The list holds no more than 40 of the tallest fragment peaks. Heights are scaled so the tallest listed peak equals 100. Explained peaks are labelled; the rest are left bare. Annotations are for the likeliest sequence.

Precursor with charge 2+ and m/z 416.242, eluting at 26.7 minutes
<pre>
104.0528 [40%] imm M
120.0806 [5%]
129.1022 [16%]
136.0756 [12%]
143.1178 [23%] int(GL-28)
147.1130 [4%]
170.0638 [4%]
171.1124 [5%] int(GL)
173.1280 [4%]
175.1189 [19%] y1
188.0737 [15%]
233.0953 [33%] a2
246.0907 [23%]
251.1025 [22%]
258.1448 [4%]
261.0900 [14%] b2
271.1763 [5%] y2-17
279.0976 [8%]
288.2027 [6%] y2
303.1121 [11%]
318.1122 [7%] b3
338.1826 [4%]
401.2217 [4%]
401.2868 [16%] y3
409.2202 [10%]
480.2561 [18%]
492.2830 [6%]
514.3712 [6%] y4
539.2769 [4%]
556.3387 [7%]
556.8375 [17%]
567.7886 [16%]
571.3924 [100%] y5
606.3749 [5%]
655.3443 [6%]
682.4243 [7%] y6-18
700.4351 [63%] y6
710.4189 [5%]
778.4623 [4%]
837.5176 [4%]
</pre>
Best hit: MEGLILR (confidence 0.65) / MEGILLR (confidence 0.30)
I/L variants: identical fragment masses.
Measured neutral mass: 830.469 Da

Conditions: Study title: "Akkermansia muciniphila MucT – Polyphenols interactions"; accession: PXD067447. Derived from Akkermansia muciniphila ATCC BAA-835. Experimental condition: strain: MucT (ATCC BAA-835); material: cells; medium: basal medium; treatment: vehicle control; time: 12 h. Protease: trypsin. Tandem mass spectra were obtained on Orbitrap Exploris 480 by means of HCD fragmentation.